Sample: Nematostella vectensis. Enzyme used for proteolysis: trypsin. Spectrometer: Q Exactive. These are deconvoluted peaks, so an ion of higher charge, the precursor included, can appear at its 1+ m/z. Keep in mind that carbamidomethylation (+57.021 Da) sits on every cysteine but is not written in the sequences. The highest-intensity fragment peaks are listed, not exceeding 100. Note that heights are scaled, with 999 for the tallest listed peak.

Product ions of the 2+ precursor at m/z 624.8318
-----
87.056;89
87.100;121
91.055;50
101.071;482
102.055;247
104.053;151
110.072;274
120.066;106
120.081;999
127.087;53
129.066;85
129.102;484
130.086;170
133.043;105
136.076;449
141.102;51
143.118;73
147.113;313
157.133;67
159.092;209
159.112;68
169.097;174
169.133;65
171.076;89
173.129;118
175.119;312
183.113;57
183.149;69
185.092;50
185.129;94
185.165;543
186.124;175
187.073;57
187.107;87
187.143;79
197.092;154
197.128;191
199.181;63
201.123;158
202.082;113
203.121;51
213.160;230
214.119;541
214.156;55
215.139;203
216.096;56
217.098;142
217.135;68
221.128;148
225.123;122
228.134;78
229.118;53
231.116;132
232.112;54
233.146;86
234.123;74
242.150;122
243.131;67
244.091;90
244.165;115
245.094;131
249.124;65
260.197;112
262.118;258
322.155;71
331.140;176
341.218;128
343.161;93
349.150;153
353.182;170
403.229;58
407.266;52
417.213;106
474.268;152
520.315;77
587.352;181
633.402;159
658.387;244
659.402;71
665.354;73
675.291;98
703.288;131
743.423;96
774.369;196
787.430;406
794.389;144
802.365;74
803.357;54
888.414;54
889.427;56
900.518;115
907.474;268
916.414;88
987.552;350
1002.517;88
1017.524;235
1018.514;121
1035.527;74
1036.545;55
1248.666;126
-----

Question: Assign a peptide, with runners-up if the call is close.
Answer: FNSLEALALDR, probability 0.99

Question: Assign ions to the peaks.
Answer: 87.056 [immonium N], 102.055 [immonium E], 120.081 [immonium F], 175.119 [y1], 234.123 [a2], 245.094 [b2-NH3], 262.118 [b2], 331.140 [b3-H2O], 349.150 [b3], 403.229 [y3], 474.268 [y4], 587.352 [y5], 658.387 [y6], 787.430 [y7], 900.518 [y8], 987.552 [y9], 1248.666 [parent]

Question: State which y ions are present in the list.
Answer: y1, y3, y4, y5, y6, y7, y8 and y9.

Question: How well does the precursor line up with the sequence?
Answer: Using the theoretical m/z of 624.8328, one obtains an error of -1.6 ppm.

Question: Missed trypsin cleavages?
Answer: None.

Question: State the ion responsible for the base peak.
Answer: m/z 120.081 is immonium F: the immonium ion of phenylalanine.